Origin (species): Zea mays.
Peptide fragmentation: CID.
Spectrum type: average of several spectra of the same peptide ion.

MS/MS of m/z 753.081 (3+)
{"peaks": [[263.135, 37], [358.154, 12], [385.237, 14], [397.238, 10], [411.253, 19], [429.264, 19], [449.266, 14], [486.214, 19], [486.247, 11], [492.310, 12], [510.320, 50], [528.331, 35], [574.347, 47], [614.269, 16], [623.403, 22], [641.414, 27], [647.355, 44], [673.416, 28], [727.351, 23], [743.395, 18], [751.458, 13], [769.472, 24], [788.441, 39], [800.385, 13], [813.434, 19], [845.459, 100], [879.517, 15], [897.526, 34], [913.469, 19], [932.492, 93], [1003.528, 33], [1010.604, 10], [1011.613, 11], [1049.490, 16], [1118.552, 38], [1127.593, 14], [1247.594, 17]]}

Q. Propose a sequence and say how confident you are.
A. LTITVLQQLEDASGDVSGLAVK - 0.99

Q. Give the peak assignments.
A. 574.347: y6; 673.416: y7; 788.441: y8; 845.459: y9; 932.492: y10; 1003.528: y11; 1118.552: y12; 1247.594: y13; 429.264: b4; 528.331: b5; 641.414: b6; 769.472: b7; 897.526: b8; 1010.604: b9; 800.385: y16-NH3 2+; 411.253: b4-H2O; 510.320: b5-H2O; 623.403: b6-H2O; 751.458: b7-H2O; 879.517: b8-H2O; 358.154: int. LED; 486.214: int. QLED; 1011.613: b9 M+1